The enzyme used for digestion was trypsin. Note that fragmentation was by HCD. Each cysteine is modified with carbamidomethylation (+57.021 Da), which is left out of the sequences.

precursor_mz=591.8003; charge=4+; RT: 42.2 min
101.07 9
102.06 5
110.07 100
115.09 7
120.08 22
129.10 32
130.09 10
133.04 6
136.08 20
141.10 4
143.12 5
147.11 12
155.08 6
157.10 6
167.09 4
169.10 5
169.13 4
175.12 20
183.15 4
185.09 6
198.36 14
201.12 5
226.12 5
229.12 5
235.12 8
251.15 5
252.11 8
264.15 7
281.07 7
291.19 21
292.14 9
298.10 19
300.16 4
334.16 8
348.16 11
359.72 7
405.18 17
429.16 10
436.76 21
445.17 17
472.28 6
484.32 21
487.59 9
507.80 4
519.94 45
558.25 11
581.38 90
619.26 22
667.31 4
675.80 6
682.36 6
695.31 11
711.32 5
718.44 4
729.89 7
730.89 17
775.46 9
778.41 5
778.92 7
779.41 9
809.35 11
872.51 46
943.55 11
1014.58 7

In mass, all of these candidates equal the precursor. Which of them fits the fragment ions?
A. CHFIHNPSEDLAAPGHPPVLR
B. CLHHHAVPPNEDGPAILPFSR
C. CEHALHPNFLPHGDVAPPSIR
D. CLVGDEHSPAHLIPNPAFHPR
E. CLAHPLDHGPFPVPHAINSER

CHFIHNPSEDLAAPGHPPVLR, choice A. Matched b and y ions stand at 25 for A, 1 for B, 1 for C, 1 for D and 4 for E.

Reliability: 0.99
Ion assignments:
175.12  y1
484.32  y4
581.38  y5
291.19  y5(2+)
718.44  y6
359.72  y6(2+)
775.46  y7
872.51  y8
436.76  y8(2+)
943.55  y9
472.28  y9(2+)
1014.58  y10
507.80  y10(2+)
729.89  y14(2+)
778.41  y15(2+)
298.10  b2
445.17  b3
558.25  b4
695.31  b5
348.16  b5(2+)
809.35  b6
405.18  b6(2+)
619.26  b10(2+)
675.80  b11(2+)
711.32  b12(2+)
133.04  a1
667.31  a5
141.10  int(AP-CO)
155.08  int(PG)
157.10  int(PS-CO)
169.10  int(AP)
185.09  int(PS)
201.12  int(DL-CO)
226.12  int(APG)
229.12  int(DL)
235.12  int(HP)
251.15  int(IH)
252.11  int(HN)
292.14  int(PGH)
300.16  int(DLA)
429.16  int(PSED)
102.06  imm(E)
110.07  imm(H)
120.08  imm(F)
778.92  y15(2+) 13C
779.41  y15(2+) 13C2